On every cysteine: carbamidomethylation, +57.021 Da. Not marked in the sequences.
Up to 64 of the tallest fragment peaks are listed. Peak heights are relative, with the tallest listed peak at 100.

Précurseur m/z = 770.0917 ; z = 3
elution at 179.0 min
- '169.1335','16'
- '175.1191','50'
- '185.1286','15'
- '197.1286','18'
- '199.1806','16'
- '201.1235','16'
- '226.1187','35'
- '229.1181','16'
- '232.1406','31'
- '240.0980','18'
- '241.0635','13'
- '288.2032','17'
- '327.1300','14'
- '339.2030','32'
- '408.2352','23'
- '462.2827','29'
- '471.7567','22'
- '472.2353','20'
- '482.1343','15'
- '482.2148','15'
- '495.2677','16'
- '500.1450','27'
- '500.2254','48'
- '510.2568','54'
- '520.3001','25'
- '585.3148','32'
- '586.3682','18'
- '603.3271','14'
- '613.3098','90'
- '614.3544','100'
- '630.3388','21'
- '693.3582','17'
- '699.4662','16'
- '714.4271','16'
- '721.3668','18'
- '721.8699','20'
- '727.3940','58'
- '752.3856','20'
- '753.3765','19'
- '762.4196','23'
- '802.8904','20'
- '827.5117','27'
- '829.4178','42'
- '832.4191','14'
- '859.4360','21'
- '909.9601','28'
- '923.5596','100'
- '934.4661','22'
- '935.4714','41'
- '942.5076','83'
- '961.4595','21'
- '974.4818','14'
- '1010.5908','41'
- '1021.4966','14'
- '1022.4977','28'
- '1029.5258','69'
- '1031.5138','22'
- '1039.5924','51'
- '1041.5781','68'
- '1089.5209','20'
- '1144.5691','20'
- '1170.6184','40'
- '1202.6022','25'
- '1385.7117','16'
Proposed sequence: ALFRDPELVEQSPVLPQLEK (90%)
PTMs: none
Theoretical neutral mass: 2307.2474 Da
Precursor mass error: +2.5 ppm
Cleavages seen: 9 of 19
Fragment matches:
mz,ion
185.13,b2+
339.20,internal LPQ
462.28,y8++
471.76,b8++
585.31,b5-H2O+
603.33,b5+
614.35,y5+
693.36,b12++
829.42,b7+
923.56,y8+
942.51,b8+
1010.59,y9+
1041.58,b9+
1170.62,b10+
1385.71,b12+

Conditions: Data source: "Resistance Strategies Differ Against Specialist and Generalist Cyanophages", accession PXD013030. Protein cleavage by trypsin. Fragmentation by HCD; spectra measured on Q Exactive.